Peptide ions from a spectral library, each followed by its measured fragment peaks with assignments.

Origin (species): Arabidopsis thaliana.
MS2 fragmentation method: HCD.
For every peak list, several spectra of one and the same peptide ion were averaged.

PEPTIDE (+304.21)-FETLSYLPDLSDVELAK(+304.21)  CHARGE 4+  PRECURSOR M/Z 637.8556
<882.486, 17> (b5+)
<864.474, 35> (b5-H2O+)
<795.452, 12> (b4+)
<682.369, 28> (b3+)
<664.358, 21> (b3-H2O+)
<635.436, 11> (y3+)
<581.321, 36> (b2+)
<528.230, 22> (int(PDLSD))
<522.352, 36> (y2+)
<510.219, 11>
<452.281, 36> (b1+)
<451.314, 42> (y1+)
<424.283, 8> (a1+)
<413.199, 10> (int(PDLS))
<395.192, 11>
<326.171, 25> (int(LPD))
<316.150, 7> (int(DLS))
<305.210, 9> (cleaved tag)
<298.139, 5> (int(DLS-H2O))
<284.161, 8>
<229.118, 11> (int(DL))
<223.107, 14>
<221.194, 12>
<219.195, 23>
<213.087, 90> (int(PD))
<205.190, 11>
<203.183, 18>
<201.184, 37>
<201.123, 16> (int(LS))
<187.107, 8>
<185.092, 24> (int(PD-CO))
<145.108, 9>
<143.101, 9>
<141.093, 9>
<136.076, 100> (imm Y)
<102.055, 9> (imm E)
Posterior probability: 99%

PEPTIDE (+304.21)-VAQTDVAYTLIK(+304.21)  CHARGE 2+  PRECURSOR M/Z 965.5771
<989.553, 38> (b7+)
<918.509, 31> (b6+)
<820.450, 20>
<603.374, 23> (b3+)
<475.315, 39> (b2+)
<451.315, 40> (y1+)
<404.277, 100> (b1+)
<376.280, 22> (a1+)
<305.207, 17> (cleaved tag)
<219.194, 23>
<205.189, 20>
<203.183, 29>
<201.184, 52>
<145.100, 16>
<143.101, 16>
<109.513, 31>
Posterior probability: 99%

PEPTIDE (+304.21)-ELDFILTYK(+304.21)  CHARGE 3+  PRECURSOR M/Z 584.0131
<1644.637, 5>
<1639.581, 5>
<1366.161, 4>
<1290.014, 4>
<1078.609, 5>
<870.538, 4>
<810.420, 12> (b4+ isotope)
<809.427, 27> (b4+)
<781.434, 15> (a4+)
<761.664, 5>
<715.422, 5> (y3+)
<662.364, 100> (b3+)
<658.510, 5>
<634.982, 5>
<614.376, 9> (y2+)
<565.290, 13>
<547.335, 9> (b2+)
<451.312, 23> (y1+)
<434.251, 32> (b1+)
<361.986, 6>
<361.892, 13>
<361.789, 29>
<361.689, 6>
<361.592, 8>
<361.490, 5>
<316.608, 5>
<305.214, 5> (cleaved tag)
<303.728, 4>
<266.077, 4>
<251.300, 8>
<251.244, 9>
<237.123, 11>
<228.059, 5>
<221.193, 6>
<219.730, 4>
<219.195, 13>
<203.183, 13>
<201.184, 24>
<184.623, 10>
<184.587, 18>
<184.515, 7>
<171.095, 7>
<171.062, 6>
<167.783, 5>
<157.119, 6>
<145.375, 4>
<145.110, 6>
<145.012, 4>
<144.179, 4>
<143.103, 5>
<143.076, 5>
<141.349, 9>
<141.324, 13>
<136.075, 20> (imm Y)
<133.783, 5>
<130.283, 5>
<109.506, 10>
<109.488, 13>
<109.472, 15>
<109.373, 5>
<109.208, 5>
<109.175, 5>
<106.662, 8>
<102.057, 5> (imm E)
Posterior probability: 99%

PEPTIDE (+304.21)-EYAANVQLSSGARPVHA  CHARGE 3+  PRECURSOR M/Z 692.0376
<1122.599, 13> (y11+)
<994.538, 29> (y10+)
<881.458, 56> (y9+)
<853.430, 94> (b5+)
<794.425, 24> (y8+)
<739.387, 61> (b4+)
<707.392, 14> (y7+)
<668.351, 100> (b3+)
<640.358, 13> (a3+)
<597.313, 87> (b2+)
<569.320, 19> (a2+)
<459.229, 14>
<434.250, 100> (b1+)
<423.233, 25> (y4+)
<334.678, 11>
<305.208, 13> (cleaved tag)
<227.113, 64> (y2+)
<221.193, 14>
<219.194, 19>
<209.102, 11> (y2-H2O+)
<205.189, 14>
<203.183, 23>
<201.184, 33>
<186.123, 16>
<186.087, 16> (int(AN))
<175.118, 11>
<145.101, 13>
<141.093, 15>
<136.075, 38> (imm Y)
<110.071, 96> (imm H)
<101.070, 22> (imm Q)
Posterior probability: 99%

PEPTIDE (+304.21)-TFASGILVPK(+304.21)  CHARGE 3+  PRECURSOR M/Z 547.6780
<1247.015, 10>
<1133.828, 11>
<927.509, 11>
<881.495, 27> (b6+)
<853.501, 20> (a6+)
<768.413, 100> (b5+)
<756.830, 10>
<750.404, 47> (b5-H2O+)
<684.252, 13>
<624.358, 35> (b3+)
<564.315, 26>
<553.323, 42> (b2+)
<535.304, 13>
<451.313, 72> (y1+)
<415.440, 12>
<406.254, 27> (b1+)
<388.246, 41>
<376.366, 10>
<363.635, 10>
<362.227, 11>
<361.365, 11>
<361.261, 26>
<361.162, 63>
<361.068, 22>
<360.963, 10>
<347.195, 12>
<305.207, 21> (cleaved tag)
<296.616, 11>
<294.430, 10>
<284.178, 13>
<274.688, 24> (y2++)
<250.804, 27>
<233.132, 17>
<221.195, 24>
<219.194, 40>
<215.122, 15>
<203.183, 38>
<201.184, 53>
<201.104, 17>
<188.484, 10>
<184.303, 20>
<184.266, 32>
<184.214, 11>
<171.197, 10>
<171.125, 11>
<171.064, 14>
<169.553, 10>
<145.100, 15>
<143.100, 14>
<141.102, 25>
<141.078, 26>
<141.058, 12>
<141.041, 13>
<136.076, 24>
<129.103, 15>
<124.655, 11>
<109.614, 12>
<109.514, 26>
<109.503, 16>
<109.481, 21>
<109.380, 16>
<109.209, 10>
<106.704, 19>
<102.055, 11>
Posterior probability: 99%

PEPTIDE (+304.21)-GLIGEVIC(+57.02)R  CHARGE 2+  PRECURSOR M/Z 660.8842
<1016.557, 79>
<959.532, 12> (y8+)
<846.450, 27> (y7+)
<774.463, 51> (b5+)
<746.466, 13> (a5+)
<733.367, 39> (y6+)
<645.419, 22> (b4+)
<588.398, 19> (b3+)
<547.301, 40> (y4+)
<475.314, 51> (b2+)
<470.260, 13>
<448.233, 15> (y3+)
<447.319, 36> (a2+)
<442.265, 10>
<431.207, 21> (y3-NH3+)
<399.224, 21> (int(IGEV))
<371.229, 11>
<362.230, 88> (b1+)
<335.149, 24> (y2+)
<318.122, 83> (y2-NH3+)
<300.155, 32> (int(IGE))
<286.140, 40> (int(GEV))
<275.116, 11>
<274.121, 16> (int(IC(+57.02)))
<221.194, 13>
<219.195, 23>
<205.190, 25>
<203.183, 48>
<203.059, 13>
<201.184, 78>
<187.071, 19> (int(GE))
<175.119, 100> (y1+)
<171.113, 13> (int(IG))
<163.111, 11>
<161.110, 16>
<159.104, 14>
<158.092, 23> (y1-NH3+)
<147.109, 11>
<145.108, 17>
<143.099, 18>
<141.093, 17>
<139.086, 10>
<136.075, 19>
<133.043, 23> (imm C(cam))
<102.054, 9> (imm E)
Posterior probability: 99%